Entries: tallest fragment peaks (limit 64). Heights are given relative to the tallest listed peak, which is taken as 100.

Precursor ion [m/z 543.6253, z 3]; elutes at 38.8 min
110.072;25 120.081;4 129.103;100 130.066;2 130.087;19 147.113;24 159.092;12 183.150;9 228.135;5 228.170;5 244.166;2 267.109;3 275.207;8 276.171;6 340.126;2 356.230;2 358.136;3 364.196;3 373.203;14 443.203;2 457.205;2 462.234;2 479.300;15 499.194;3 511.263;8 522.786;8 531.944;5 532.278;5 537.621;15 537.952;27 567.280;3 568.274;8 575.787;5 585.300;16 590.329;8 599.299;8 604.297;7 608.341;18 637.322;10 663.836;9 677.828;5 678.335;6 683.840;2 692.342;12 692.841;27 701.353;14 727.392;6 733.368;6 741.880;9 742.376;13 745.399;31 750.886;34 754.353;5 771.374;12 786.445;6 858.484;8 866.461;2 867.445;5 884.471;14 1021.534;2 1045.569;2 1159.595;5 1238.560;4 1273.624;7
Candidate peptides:
1. KVQNDWLHEGFKK (near certain, 99%)
Modified residues: none; Elemental formula: C75H113N21O20; Calculated monoisotopic mass: 1627.8471 Da; Matched intensity: 90%; Taxon: Homo sapiens
Ions assigned: 147.113 (y1); 275.207 (y2); 479.300 (y4); 608.341 (y5); 745.399 (y6); 373.203 (y6++); 858.484 (y7); 522.786 (y8++); 1159.595 (y9); 1273.624 (y10); 637.322 (y10++); 701.353 (y11++); 750.886 (y12++); 228.170 (b2); 356.230 (b3); 585.300 (b5); 771.374 (b6); 884.471 (b7); 1021.534 (b8); 511.263 (b8++); 575.787 (b9++); 604.297 (b10++); 677.828 (b11++); 741.880 (b12++); 129.103 (y1-H2O); 130.087 (y1-NH3); 590.329 (y5-H2O); 727.392 (y6-H2O); 364.196 (y6-H2O++); 692.342 (y11-H2O++); 692.841 (y11-NH3++); 742.376 (y12-NH3++); 568.274 (b5-NH3); 754.353 (b6-NH3); 866.461 (b7-H2O); 867.445 (b7-NH3); 733.368 (b12-NH3++); 537.621 (parent-H2O+++); 537.952 (parent-NH3+++); 228.135 (internal VQ); 267.109 (internal HE); 276.171 (internal FK); 358.136 (internal QND); 457.205 (internal VQND); 462.234 (internal EGFK); 110.072 (H immonium); 120.081 (F immonium); 159.092 (W immonium); 678.335 (b11++ iso1)

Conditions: Sample source (organism): Homo sapiens. The fragmentation method was HCD.